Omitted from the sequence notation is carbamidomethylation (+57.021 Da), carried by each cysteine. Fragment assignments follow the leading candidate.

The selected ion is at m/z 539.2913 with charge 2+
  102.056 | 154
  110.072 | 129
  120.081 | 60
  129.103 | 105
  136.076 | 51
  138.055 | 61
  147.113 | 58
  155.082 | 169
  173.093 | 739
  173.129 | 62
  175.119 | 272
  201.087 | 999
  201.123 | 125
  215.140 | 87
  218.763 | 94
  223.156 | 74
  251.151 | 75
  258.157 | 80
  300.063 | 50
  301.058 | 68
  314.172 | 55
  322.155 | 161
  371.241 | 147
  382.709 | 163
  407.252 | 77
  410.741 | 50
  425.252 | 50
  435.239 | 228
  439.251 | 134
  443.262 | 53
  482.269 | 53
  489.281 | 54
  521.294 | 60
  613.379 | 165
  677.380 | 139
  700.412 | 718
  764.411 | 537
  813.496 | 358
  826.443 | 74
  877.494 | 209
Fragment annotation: immonium E = 102.056; a2 = 173.093; internal IS-CO = 173.129; y1 = 175.119; b2 = 201.087; internal IS = 201.123; y2-CH4SO = 258.157; b3 = 314.172; y2 = 322.155; y3-CH4SO = 371.241; y5^2+ = 382.709; y6-CH4SO^2+ = 407.252; internal ISK(+114.04)-H2O = 425.252; y3 = 435.239; y6^2+ = 439.251; internal ISK(+114.04) = 443.262; y4-CH4SO = 613.379; y4 = 677.380; y5-CH4SO = 700.412; y5 = 764.411; y6-CH4SO = 813.496; y6 = 877.494
Best match: AEISK(+114.04)IM(+15.99)R, very strong, 99%
Share of listed intensity explained: 80%
Bond coverage: 6 of 7
Precursor neutral mass: 1076.568 Da
Order not shown by the fragments: A1-E2

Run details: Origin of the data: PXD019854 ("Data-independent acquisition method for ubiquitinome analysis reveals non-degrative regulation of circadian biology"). The material is from Homo sapiens. Conditions of this sample: strain: U2OS; material: cells; treatment: MG132 (proteasome inhibitor); dose: 10 µM; time: 4 h; medium: DMEM with 10% fetal bovine serum; extract: diGly (K-ε-GG) antibody enrichment; fraction: pool P2. The protease used was trypsin. Acquisition: HCD on Q Exactive.